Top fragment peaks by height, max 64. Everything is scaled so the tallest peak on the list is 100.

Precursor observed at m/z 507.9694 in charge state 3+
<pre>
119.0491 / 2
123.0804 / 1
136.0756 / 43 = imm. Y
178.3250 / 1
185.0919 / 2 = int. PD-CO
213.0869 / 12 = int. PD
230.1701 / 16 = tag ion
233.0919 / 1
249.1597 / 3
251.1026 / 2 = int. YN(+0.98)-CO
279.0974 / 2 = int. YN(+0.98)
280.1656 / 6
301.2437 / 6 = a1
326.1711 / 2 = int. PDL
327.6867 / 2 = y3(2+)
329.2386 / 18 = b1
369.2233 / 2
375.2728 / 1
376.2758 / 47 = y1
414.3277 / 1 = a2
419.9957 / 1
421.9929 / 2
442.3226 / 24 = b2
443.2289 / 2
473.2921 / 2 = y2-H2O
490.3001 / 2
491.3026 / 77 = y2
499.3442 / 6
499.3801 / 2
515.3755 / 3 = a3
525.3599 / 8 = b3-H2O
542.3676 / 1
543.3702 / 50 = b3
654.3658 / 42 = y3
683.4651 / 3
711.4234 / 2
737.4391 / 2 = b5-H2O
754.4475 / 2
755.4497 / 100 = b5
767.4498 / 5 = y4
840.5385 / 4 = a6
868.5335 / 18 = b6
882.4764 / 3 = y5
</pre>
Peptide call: (+229.16)-VLTPDLYN(+0.98)K(+229.16) 99%
Precursor mass error: +0.5 ppm
Intensity explained: 92%
Bond coverage: 8 of 8
Protein match: Creatine kinase M-type (Ckm, P07310)
Position in protein: 33-41

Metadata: Sample origin: Mus musculus. Recorded for this sample: strain: C57BL/6J; material: quadriceps muscle; extract: TiO2 phosphopeptide enrichment (acetyl-lysine flow-through); sex: male; mixed groups: young, aged, aged + Corylin, pooled reference. The enzyme used for digestion was trypsin. The instrument used was Orbitrap Fusion Lumos.